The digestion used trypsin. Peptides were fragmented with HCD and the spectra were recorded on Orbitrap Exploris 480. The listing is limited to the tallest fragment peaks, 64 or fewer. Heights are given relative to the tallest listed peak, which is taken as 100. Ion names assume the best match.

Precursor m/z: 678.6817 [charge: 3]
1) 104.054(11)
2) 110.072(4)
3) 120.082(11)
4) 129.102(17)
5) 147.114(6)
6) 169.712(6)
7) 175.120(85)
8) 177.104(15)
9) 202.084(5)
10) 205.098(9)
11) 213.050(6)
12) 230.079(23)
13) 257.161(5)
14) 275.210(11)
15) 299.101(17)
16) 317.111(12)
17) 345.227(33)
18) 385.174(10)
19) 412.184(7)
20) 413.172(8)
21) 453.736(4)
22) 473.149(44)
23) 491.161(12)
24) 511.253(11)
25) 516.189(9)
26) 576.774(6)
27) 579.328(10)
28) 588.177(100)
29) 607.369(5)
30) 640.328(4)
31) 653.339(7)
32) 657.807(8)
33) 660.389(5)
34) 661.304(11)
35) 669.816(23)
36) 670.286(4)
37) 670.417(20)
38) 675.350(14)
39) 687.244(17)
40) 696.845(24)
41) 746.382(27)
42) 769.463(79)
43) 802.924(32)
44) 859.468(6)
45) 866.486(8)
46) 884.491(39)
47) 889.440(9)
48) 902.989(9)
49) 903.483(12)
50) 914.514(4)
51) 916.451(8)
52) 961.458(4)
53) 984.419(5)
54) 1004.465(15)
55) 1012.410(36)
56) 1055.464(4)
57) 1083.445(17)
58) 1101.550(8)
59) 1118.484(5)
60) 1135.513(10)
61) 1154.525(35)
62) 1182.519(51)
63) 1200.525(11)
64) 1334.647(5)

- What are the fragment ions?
  m/z 147.114: y1
m/z 275.210: y2
m/z 640.328: y5
m/z 916.451: y7
m/z 1101.550: y9
m/z 653.339: y11++
m/z 696.845: y12++
m/z 746.382: y13++
m/z 802.924: y14++
m/z 859.468: y15++
m/z 902.989: y16++
m/z 230.079: b2
m/z 317.111: b3
m/z 129.102: y1-H2O
m/z 213.050: b2-NH3
m/z 299.101: b3-H2O
m/z 412.184: b4-H2O
m/z 413.172: b4-NH3
m/z 202.084: a2
m/z 120.082: immonium F
m/z 903.483: y16++ isotope

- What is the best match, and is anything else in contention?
  * DNSLLVSGFGKFESYDKK (almost certain, 99%)

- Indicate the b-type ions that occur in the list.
  b2 and b3.

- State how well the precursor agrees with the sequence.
  The computed m/z is 678.6775; the error is therefore +6.2 ppm.